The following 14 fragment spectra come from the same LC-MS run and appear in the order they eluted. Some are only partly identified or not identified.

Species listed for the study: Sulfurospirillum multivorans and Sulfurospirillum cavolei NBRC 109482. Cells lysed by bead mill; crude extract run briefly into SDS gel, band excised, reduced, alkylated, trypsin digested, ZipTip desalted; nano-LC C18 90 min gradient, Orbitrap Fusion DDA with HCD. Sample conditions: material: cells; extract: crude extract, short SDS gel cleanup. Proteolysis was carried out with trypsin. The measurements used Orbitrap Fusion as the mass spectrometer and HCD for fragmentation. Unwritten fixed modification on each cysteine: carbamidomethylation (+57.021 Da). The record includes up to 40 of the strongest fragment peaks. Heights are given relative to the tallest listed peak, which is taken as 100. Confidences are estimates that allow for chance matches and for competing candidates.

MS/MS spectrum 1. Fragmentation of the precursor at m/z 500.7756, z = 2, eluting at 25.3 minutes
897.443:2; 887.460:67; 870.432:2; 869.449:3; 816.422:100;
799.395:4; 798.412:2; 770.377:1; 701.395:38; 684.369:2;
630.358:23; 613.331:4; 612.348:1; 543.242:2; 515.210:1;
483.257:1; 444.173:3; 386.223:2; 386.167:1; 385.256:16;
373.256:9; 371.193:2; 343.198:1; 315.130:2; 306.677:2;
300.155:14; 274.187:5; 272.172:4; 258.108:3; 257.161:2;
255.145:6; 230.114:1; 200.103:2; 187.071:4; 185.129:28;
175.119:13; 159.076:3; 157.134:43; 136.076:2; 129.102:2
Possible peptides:
1) IADAQEVVR - 99%
Chemical formula: C42H73N13O15
Calculated mass: 999.5349 Da
From protein: Serine--tRNA ligase (serS, A0AA86DYW1)
Protein positions: 83-91
Taxon: Sulfurospirillum multivorans
Stretches of unproven order: Q5-E6
Interpreted peaks: 175.119 [y1], 274.187 [y2], 373.256 [y3], 630.358 [y5], 701.395 [y6], 816.422 [y7], 887.460 [y8], 185.129 [b2], 300.155 [b3], 371.193 [b4], 257.161 [y2-17], 612.348 [y5-18], 613.331 [y5-17], 306.677 [y5-18^2], 684.369 [y6-17], 798.412 [y7-18], 799.395 [y7-17], 869.449 [y8-18], 870.432 [y8-17], 157.134 [a2], 343.198 [a4], 159.076 [int(AD-28)], 187.071 [int(AD)], 200.103 [int(AQ)], 230.114 [int(QE-28)], 258.108 [int(QE)], 315.130 [int(DAQ)], 386.167 [int(ADAQ)], 444.173 [int(DAQE)]

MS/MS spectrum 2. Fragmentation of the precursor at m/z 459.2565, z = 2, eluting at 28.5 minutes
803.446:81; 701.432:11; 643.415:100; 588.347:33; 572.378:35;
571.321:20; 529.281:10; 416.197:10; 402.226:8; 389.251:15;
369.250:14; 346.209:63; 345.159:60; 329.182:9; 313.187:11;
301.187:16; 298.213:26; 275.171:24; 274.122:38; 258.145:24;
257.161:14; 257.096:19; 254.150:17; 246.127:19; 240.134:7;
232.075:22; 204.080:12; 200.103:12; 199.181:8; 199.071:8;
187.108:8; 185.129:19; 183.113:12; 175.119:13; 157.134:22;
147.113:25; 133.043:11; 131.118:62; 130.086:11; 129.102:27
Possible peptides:
1) ESLQATLR - 90%
Chemical formula: C38H68N12O14
Calculated mass: 916.4978 Da
From protein: Replicative DNA helicase (SMUL_2232, A0AA86E099)
Protein positions: 386-393
Taxon: Sulfurospirillum multivorans
Stretches of unproven order: E1-S2, Q4-A5, T6-L7
Interpreted peaks: 175.119 [y1], 389.251 [y3], 588.347 [y5], 701.432 [y6], 571.321 [y5-17], 199.071 [b2-18]
Probable second peptide in the scan: ICAIIAQK [z=2] - 147.113 [y1], 274.122 [b2], 275.171 [y2], 345.159 [b3], 346.209 [y3], 572.378 [y5], 643.415 [y6], 803.446 [y7]

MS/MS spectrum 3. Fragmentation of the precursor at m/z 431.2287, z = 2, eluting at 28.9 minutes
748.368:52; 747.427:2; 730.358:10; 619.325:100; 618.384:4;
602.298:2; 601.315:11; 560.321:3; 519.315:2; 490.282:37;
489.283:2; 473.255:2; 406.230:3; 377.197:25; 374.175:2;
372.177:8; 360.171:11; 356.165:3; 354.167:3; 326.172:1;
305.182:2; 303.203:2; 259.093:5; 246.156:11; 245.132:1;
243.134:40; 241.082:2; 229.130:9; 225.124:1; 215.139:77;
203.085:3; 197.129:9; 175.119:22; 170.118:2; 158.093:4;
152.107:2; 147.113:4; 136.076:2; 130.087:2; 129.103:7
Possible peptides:
1) LEEIMAR - 99%
Chemical formula: C36H64N10O12S
Calculated mass: 860.4426 Da
From protein: P-type Zn(2+) transporter (SMUL_1016, A0AA86E1Y7)
Protein positions: 540-546
Taxon: Sulfurospirillum multivorans
Stretches of unproven order: none
Interpreted peaks: 175.119 [y1], 246.156 [y2], 377.197 [y3], 490.282 [y4], 619.325 [y5], 748.368 [y6], 243.134 [b2], 372.177 [b3], 158.093 [y1-17], 229.130 [y2-17], 360.171 [y3-17], 473.255 [y4-17], 601.315 [y5-18], 602.298 [y5-17], 730.358 [y6-18], 225.124 [b2-18], 354.167 [b3-18], 215.139 [a2], 203.085 [int(MA)], 241.082 [int(EE-18)], 245.132 [int(IM)], 259.093 [int(EE)], 356.165 [int(EIM-18)], 374.175 [int(EIM)]
Probable second peptide in the scan: LEVLTGTK [z=2] - 147.113 [y1], 305.182 [y3], 406.230 [y4], 519.315 [y5], 618.384 [y6], 747.427 [y7]

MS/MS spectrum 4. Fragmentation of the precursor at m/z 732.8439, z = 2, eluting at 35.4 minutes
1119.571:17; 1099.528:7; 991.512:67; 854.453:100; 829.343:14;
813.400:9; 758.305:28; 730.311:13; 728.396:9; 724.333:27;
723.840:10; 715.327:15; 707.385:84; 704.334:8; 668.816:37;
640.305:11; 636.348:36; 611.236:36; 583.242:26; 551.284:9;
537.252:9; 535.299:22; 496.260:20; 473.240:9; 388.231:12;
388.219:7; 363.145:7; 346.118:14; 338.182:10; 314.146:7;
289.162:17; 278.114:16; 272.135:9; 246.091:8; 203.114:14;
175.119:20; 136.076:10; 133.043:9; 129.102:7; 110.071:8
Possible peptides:
1) GAGCQHFATFVNR - 99%
Chemical formula: C63H93N21O18S
Calculated mass: 1463.6728 Da
From protein: Phosphate acetyltransferase (pta, A0AA86DY27)
Protein positions: 163-175
Taxon: Sulfurospirillum multivorans
Stretches of unproven order: none
Interpreted peaks: 175.119 [y1], 289.162 [y2], 388.231 [y3], 535.299 [y4], 636.348 [y5], 707.385 [y6], 854.453 [y7], 991.512 [y8], 496.260 [y8^2], 1119.571 [y9], 640.305 [y10^2], 668.816 [y11^2], 704.334 [y12^2], 346.118 [b4], 611.236 [b6], 758.305 [b7], 829.343 [b8], 272.135 [y2-17], 551.284 [y9-18^2], 583.242 [a6], 730.311 [a7], 723.840 [prec-18^2], 724.333 [prec-17^2], 110.071 [Imm-H], 133.043 [Imm-C(cam)]

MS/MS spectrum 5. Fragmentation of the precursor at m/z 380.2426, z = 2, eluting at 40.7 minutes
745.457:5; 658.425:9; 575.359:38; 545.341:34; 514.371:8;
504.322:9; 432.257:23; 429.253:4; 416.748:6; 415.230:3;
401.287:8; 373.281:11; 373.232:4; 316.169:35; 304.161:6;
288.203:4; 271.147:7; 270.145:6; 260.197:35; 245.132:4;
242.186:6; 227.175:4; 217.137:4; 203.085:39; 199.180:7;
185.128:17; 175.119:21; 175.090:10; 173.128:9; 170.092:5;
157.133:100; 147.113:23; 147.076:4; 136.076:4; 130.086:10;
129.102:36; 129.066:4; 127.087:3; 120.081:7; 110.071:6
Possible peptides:
1) AIAMILK - 99%
Chemical formula: C35H66N8O8S
Calculated mass: 758.4724 Da
From protein: Shikimate dehydrogenase (NADP(+)) (aroE, A0AA86DXG9)
Protein positions: 127-133
Taxon: Sulfurospirillum multivorans
Stretches of unproven order: A1-I2
Interpreted peaks: 147.113 [y1], 260.197 [y2], 373.281 [y3], 504.322 [y4], 575.359 [y5], 185.128 [b2], 129.102 [y1-18], 130.086 [y1-17], 242.186 [y2-18], 157.133 [a2], 175.090 [int(AM-28)], 199.180 [int(IL-28)], 203.085 [int(AM)], 217.137 [int(MI-28)], 227.175 [int(IL)], 245.132 [int(MI)], 316.169 [int(IAM)], 429.253 [int(IAMI)]

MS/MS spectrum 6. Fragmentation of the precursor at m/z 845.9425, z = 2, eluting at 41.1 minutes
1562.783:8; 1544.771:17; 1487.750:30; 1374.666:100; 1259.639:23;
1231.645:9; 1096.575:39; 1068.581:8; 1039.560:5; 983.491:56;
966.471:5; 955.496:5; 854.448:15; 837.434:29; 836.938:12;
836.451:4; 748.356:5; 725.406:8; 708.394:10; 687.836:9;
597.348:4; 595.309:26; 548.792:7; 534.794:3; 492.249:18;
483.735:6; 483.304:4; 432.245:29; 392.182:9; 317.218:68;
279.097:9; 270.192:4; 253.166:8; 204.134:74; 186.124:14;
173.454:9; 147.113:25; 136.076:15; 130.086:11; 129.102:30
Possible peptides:
1) IRVNNQEEIYDLGK - 99%
Chemical formula: C73H119N21O25
Calculated mass: 1689.8686 Da
From protein: Polyribonucleotide nucleotidyltransferase (pnp, A0AA86DXI2)
Protein positions: 5-18
Taxon: Sulfurospirillum multivorans
Stretches of unproven order: I1-R2, V3-N4
Interpreted peaks: 147.113 [y1], 204.134 [y2], 317.218 [y3], 432.245 [y4], 595.309 [y5], 708.394 [y6], 837.434 [y7], 966.471 [y8], 270.192 [b2], 483.304 [b4], 597.348 [b5], 725.406 [b6], 854.448 [b7], 983.491 [b8], 492.249 [b8^2], 1096.575 [b9], 548.792 [b9^2], 1259.639 [b10], 1374.666 [b11], 687.836 [b11^2], 1487.750 [b12], 1544.771 [b13], 129.102 [y1-18], 130.086 [y1-17], 186.124 [y2-18], 253.166 [b2-17], 955.496 [a8], 1068.581 [a9], 1231.645 [a10], 836.938 [prec-18^2], 279.097 [int(YD)], 392.182 [int(IYD)], 136.076 [Imm-Y]

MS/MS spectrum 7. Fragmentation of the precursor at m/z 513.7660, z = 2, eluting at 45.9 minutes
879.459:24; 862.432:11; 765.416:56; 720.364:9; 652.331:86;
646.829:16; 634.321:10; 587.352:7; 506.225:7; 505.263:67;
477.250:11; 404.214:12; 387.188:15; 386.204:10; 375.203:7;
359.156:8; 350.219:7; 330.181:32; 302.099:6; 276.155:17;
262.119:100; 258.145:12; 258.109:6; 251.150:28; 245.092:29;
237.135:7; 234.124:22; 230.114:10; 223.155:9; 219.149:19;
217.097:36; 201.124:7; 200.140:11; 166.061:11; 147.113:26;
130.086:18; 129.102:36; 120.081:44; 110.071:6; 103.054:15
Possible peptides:
1) FNIFTQEK - 99%
Chemical formula: C48H71N11O14
Calculated mass: 1025.5182 Da
From protein: CRISPR-associated protein Cas7 (SMUL_1142, A0AA86DXU5)
Protein positions: 293-300
Taxon: Sulfurospirillum multivorans
Stretches of unproven order: none
Interpreted peaks: 147.113 [y1], 276.155 [y2], 404.214 [y3], 505.263 [y4], 652.331 [y5], 765.416 [y6], 879.459 [y7], 262.119 [b2], 375.203 [b3], 129.102 [y1-18], 130.086 [y1-17], 258.145 [y2-18], 386.204 [y3-18], 387.188 [y3-17], 634.321 [y5-18], 862.432 [y7-17], 245.092 [b2-17], 234.124 [a2], 230.114 [int(TQ)], 258.109 [int(QE)], 359.156 [int(TQE)], 506.225 [int(FTQE)], 120.081 [Imm-F]

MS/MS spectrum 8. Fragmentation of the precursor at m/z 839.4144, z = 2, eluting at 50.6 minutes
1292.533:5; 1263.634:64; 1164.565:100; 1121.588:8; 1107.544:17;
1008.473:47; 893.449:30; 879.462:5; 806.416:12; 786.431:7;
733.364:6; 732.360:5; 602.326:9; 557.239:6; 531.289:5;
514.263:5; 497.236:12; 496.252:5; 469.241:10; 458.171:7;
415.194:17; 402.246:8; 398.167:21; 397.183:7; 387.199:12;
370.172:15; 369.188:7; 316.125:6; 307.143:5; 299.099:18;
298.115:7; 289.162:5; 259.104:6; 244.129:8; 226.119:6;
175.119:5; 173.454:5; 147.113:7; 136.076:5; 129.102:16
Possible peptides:
1) GNSGVVGVDSGFAEINR - 98%
Chemical formula: C70H112N22O26
Calculated mass: 1676.8118 Da
From protein: Replicative DNA helicase (SMUL_2232, A0AA86E099)
Protein positions: 168-184
Taxon: Sulfurospirillum multivorans
Stretches of unproven order: G1-S3, G11-F12
Interpreted peaks: 175.119 [y1], 289.162 [y2], 402.246 [y3], 531.289 [y4], 602.326 [y5], 806.416 [y7], 893.449 [y8], 1008.473 [y9], 1107.544 [y10], 1164.565 [y11], 1263.634 [y12], 259.104 [b3], 316.125 [b4], 415.194 [b5], 514.263 [b6], 298.115 [b4-18], 299.099 [b4-17], 397.183 [b5-18], 398.167 [b5-17], 496.252 [b6-18], 497.236 [b6-17], 387.199 [a5], 226.119 [int(SGV-18)], 244.129 [int(SGV)]

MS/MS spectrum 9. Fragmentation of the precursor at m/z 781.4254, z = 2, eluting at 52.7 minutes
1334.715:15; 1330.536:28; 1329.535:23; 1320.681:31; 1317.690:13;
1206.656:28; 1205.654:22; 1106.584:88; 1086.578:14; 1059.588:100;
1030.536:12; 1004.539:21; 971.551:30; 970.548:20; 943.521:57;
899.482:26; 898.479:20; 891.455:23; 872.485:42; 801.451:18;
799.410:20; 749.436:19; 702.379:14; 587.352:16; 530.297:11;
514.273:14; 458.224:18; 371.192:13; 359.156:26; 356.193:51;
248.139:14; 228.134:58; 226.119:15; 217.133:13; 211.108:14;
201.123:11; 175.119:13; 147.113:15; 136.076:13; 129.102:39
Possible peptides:
1) VQQFPSDVMAALKK - 80%
2) VQQFPADVM(ox)AALKK - 10%
The evidence is split between these peptides.
Interpreted peaks, assuming the first: 147.113 [y1], 1059.588 [y10], 530.297 [y10^2], 1206.656 [y11], 1334.715 [y12], 228.134 [b2], 356.193 [b3], 129.102 [y1-18], 1317.690 [y12-17], 211.108 [b2-17]
Probable second peptide in the scan: DKDVYAAVDLAVER [z=2] - 175.119 [y1], 359.156 [b3], 458.224 [b4], 587.352 [y5], 702.379 [y6], 801.451 [y7], 872.485 [y8], 943.521 [y9], 1106.584 [y10], 1205.654 [y11], 1320.681 [y12]

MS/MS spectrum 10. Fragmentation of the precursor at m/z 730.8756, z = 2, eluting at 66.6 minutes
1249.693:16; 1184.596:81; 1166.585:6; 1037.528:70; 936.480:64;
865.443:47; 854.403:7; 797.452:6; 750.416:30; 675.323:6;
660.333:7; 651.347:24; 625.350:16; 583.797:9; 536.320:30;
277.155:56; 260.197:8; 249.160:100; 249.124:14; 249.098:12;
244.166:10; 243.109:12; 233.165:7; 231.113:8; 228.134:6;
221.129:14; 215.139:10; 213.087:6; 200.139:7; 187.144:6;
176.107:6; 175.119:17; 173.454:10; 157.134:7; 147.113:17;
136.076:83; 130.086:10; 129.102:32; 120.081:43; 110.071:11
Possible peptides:
1) YLFTADVDYVVR - 99%
Chemical formula: C69H101N15O20
Calculated mass: 1459.7347 Da
From protein: Protein translocase subunit SecA (secA, A0AA86DZV2)
Protein positions: 302-313
Taxon: Sulfurospirillum multivorans
Stretches of unproven order: Y1-L2, Y9-V11
Interpreted peaks: 175.119 [y1], 536.320 [y4], 651.347 [y5], 750.416 [y6], 865.443 [y7], 936.480 [y8], 1037.528 [y9], 1184.596 [y10], 277.155 [b2], 1166.585 [y10-18], 583.797 [y10-18^2], 249.160 [a2], 221.129 [int(FT-28)], 231.113 [int(FT-18)], 249.124 [int(FT)], 120.081 [Imm-F], 136.076 [Imm-Y]

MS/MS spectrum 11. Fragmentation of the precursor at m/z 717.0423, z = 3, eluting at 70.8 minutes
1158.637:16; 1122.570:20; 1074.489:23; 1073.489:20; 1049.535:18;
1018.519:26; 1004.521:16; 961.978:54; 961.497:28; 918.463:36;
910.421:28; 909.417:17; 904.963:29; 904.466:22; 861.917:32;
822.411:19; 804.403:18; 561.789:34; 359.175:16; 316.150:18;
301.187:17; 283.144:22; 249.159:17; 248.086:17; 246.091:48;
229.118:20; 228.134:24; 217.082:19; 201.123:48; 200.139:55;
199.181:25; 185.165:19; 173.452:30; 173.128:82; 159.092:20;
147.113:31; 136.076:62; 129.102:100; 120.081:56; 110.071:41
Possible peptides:
1) NINAIYEELRPYFHEIK - 60%
2) something unlisted - 40%
Interpreted peaks: 147.113 [y1], 904.466 [y14^2], 961.497 [y15^2], 228.134 [b2], 129.102 [y1-18], 200.139 [a2], 110.071 [Imm-H], 120.081 [Imm-F], 136.076 [Imm-Y], 904.963 [y14^2+i]

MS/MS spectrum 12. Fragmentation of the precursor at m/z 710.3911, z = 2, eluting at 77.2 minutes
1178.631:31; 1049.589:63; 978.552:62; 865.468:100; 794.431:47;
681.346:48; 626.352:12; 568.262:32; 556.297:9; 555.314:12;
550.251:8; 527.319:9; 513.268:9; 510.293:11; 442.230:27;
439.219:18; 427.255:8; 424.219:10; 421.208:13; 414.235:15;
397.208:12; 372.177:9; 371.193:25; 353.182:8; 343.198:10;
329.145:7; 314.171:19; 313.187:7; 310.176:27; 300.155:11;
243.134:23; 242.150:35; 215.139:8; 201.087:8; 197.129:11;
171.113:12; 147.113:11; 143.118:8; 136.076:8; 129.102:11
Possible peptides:
1) AGLEALAILEEYK - 99%
Chemical formula: C65H106N14O21
Calculated mass: 1418.7657 Da
From protein: Acetylornithine aminotransferase (argD, A0AA86AKJ2)
Protein positions: 286-298
Taxon: Sulfurospirillum multivorans
Stretches of unproven order: A1-L3
Interpreted peaks: 147.113 [y1], 310.176 [y2], 439.219 [y3], 568.262 [y4], 681.346 [y5], 794.431 [y6], 865.468 [y7], 978.552 [y8], 1049.589 [y9], 1178.631 [y10], 242.150 [b3], 371.193 [b4], 442.230 [b5], 555.314 [b6], 626.352 [b7], 129.102 [y1-18], 421.208 [y3-18], 550.251 [y4-18], 353.182 [b4-18], 424.219 [b5-18], 343.198 [a4], 414.235 [a5], 527.319 [a6], 143.118 [int(GL-28)], 171.113 [int(GL)], 201.087 [int(EA)], 215.139 [int(LE-28)], 243.134 [int(LE)], 300.155 [int(GLE)], 314.171 [int(LEA)], 372.177 [int(LEE)], 427.255 [int(LEAL)], 136.076 [Imm-Y]

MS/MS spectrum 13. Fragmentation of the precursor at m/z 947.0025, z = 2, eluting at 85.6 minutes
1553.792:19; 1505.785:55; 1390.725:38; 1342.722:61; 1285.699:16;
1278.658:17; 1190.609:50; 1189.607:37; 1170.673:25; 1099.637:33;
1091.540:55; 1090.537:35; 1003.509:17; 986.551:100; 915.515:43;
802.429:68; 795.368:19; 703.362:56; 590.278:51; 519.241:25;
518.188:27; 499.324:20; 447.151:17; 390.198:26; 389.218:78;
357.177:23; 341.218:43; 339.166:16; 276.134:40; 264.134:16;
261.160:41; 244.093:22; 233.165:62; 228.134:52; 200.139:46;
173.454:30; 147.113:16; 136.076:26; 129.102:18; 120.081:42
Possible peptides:
1) NILYSIVSSDGDIDLLR - 90%
Chemical formula: C83H137N21O29
Calculated mass: 1891.9891 Da
From protein: Signal-transduction protein with 2 CBS domains (SMUL_0834, A0AA86E1T2)
Protein positions: 54-70
Taxon: Sulfurospirillum multivorans
Stretches of unproven order: N1-I2, Y4-I6, S9-R17
Interpreted peaks: 1003.509 [y9], 1090.537 [y10], 1189.607 [y11], 228.134 [b2], 341.218 [b3], 200.139 [a2], 136.076 [Imm-Y], 1190.609 [y11+i]

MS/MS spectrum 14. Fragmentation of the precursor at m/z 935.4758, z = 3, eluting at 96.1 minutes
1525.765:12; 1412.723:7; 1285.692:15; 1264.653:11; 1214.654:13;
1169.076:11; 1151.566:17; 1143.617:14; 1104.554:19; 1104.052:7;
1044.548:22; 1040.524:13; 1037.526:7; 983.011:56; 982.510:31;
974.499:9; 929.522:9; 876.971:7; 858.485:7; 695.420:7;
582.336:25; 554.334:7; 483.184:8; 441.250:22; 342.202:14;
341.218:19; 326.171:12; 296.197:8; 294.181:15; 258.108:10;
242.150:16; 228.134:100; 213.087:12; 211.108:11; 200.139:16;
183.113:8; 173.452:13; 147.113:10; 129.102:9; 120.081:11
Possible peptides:
1) LNIQEGADPDLLNFLNSHMQIFFK - 99%
Chemical formula: C128H194N32O37S
Calculated mass: 2803.4003 Da
From protein: Polyphosphate kinase (ppk, A0AA86AN10)
Protein positions: 261-284
Taxon: Sulfurospirillum multivorans
Stretches of unproven order: L1-N2, Q4-E5, G6-D8, P9-L12, N13-F14, S17-Q20
Interpreted peaks: 147.113 [y1], 294.181 [y2], 441.250 [y3], 554.334 [y4], 1037.526 [y8], 1151.566 [y9], 1264.653 [y10], 1525.765 [y12], 982.510 [y16^2], 1104.052 [y19^2], 228.134 [b2], 341.218 [b3], 129.102 [y1-18], 211.108 [b2-17], 200.139 [a2], 213.087 [int(DP)], 242.150 [int(IQ)], 258.108 [int(QE)], 326.171 [int(PDL)], 120.081 [Imm-F], 983.011 [y16^2+i], 1104.554 [y19^2+i]
Probable second peptide in the scan: ILDLMAAVDAYIPNPVR [z=2] - 342.202 [b3], 582.336 [y5], 695.420 [y6], 858.485 [y7], 929.522 [y8], 1044.548 [y9], 1143.617 [y10], 1214.654 [y11], 1285.692 [y12]